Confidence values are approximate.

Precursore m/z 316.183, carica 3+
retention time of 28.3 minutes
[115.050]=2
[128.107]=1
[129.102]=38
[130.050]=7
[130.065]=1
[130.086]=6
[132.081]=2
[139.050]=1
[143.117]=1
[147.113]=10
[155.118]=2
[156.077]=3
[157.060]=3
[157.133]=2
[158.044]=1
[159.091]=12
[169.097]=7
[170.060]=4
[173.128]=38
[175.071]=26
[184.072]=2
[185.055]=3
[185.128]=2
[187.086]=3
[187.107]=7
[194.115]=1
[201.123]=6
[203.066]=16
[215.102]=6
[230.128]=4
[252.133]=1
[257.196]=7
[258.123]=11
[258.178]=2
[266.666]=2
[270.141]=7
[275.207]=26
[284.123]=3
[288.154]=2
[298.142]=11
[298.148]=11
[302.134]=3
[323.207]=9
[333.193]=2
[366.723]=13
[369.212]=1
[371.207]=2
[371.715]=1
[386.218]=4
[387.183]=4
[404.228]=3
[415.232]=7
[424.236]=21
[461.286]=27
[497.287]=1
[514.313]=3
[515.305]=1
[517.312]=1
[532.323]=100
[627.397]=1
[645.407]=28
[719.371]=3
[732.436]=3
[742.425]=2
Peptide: VDSIAWKK (prob. 99%)
Mods: none
Theoretical neutral mass: 945.5284 Da
Protein match: Natural killer cell receptor 2B4 (CD244, Q9BZW8)
Location: 48-55
Taxon: Homo sapiens
Observed mass: 945.527 Da
Peak annotations:
[115.050]=2 "?"
[128.107]=1 "?"
[129.102]=38 "y1-18"
[130.050]=7 "?"
[130.065]=1 "?"
[130.086]=6 "y1-17"
[132.081]=2 "?"
[139.050]=1 "?"
[143.117]=1 "?"
[147.113]=10 "y1"
[155.118]=2 "?"
[156.077]=3 "?"
[157.060]=3 "?"
[157.133]=2 "internal IA-28"
[158.044]=1 "?"
[159.091]=12 "Imm-W"
[169.097]=7 "?"
[170.060]=4 "?"
[173.128]=38 "internal SI-28"
[175.071]=26 "internal DS-28"
[184.072]=2 "?"
[185.055]=3 "internal DS-18"
[185.128]=2 "internal IA"
[187.086]=3 "?"
[187.107]=7 "a2"
[194.115]=1 "?"
[201.123]=6 "internal SI"
[203.066]=16 "internal DS"
[215.102]=6 "b2"
[230.128]=4 "internal AW-28"
[252.133]=1 "?"
[257.196]=7 "y2-18"
[258.123]=11 "internal AW"
[258.178]=2 "y2-17"
[266.666]=2 "y4^2"
[270.141]=7 "?"
[275.207]=26 "y2"
[284.123]=3 "b3-18"
[288.154]=2 "?"
[298.142]=11 "?"
[298.148]=11 "?"
[302.134]=3 "b3"
[323.207]=9 "y5^2"
[333.193]=2 "?"
[366.723]=13 "y6^2"
[369.212]=1 "?"
[371.207]=2 "internal IAW"
[371.715]=1 "?"
[386.218]=4 "internal AWK"
[387.183]=4 "?"
[404.228]=3 "?"
[415.232]=7 "y7-18^2"
[424.236]=21 "y7^2"
[461.286]=27 "y3"
[497.287]=1 "?"
[514.313]=3 "y4-18"
[515.305]=1 "?"
[517.312]=1 "?"
[532.323]=100 "y4"
[627.397]=1 "?"
[645.407]=28 "y5"
[719.371]=3 "?"
[732.436]=3 "y6"
[742.425]=2 "?"

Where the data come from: The sample was obtained from Homo sapiens. Digestion enzyme: trypsin. Ions fragmented via HCD.